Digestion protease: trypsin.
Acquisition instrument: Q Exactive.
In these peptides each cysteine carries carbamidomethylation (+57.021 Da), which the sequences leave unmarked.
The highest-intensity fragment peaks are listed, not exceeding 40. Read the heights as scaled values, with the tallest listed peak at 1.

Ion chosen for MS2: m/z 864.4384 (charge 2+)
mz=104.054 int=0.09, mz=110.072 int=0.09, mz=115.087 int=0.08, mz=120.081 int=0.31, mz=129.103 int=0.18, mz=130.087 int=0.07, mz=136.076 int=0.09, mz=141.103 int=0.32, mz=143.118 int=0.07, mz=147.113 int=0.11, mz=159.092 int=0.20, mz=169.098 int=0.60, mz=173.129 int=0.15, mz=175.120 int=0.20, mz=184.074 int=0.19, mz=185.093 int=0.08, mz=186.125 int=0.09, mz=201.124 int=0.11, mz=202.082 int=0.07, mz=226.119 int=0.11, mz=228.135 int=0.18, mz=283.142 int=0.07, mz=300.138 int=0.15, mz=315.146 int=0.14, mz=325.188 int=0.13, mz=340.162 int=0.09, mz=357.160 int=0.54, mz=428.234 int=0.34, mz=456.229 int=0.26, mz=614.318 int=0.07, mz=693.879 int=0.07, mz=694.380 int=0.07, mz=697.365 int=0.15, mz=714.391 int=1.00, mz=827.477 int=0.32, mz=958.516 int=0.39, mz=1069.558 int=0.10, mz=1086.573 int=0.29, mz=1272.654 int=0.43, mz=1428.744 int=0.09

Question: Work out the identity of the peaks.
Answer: 104.05 is immonium M, 141.10 is a2, 159.09 is immonium W, 169.10 is b2, 173.13 is int. IS-CO, 175.12 is y1, 201.12 is int. IS, 226.12 is int. PGA, 228.14 is int. NI, 300.14 is b3, 315.15 is int. WQ, 340.16 is int. PGAN, 357.16 is b4, 428.23 is a5, 456.23 is b5, 697.37 is y7-NH3, 714.39 is y7, 827.48 is y8, 958.52 is y9, 1069.56 is y10-NH3, 1086.57 is y10, 1272.65 is y11, 1428.74 is y13

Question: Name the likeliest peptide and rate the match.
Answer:
1. PAMGVWQMLPGANISR | very high

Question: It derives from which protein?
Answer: HpcH/HpaI aldolase/citrate lyase family protein (NCU03086, Q7SDS4), residues 26 to 41.

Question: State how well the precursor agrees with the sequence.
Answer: The error is -1.4 ppm, given a calculated m/z of 864.4396.

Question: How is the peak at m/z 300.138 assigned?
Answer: Identity of m/z 300.138: b3 - the first 3 residues (PAM), charge 1+.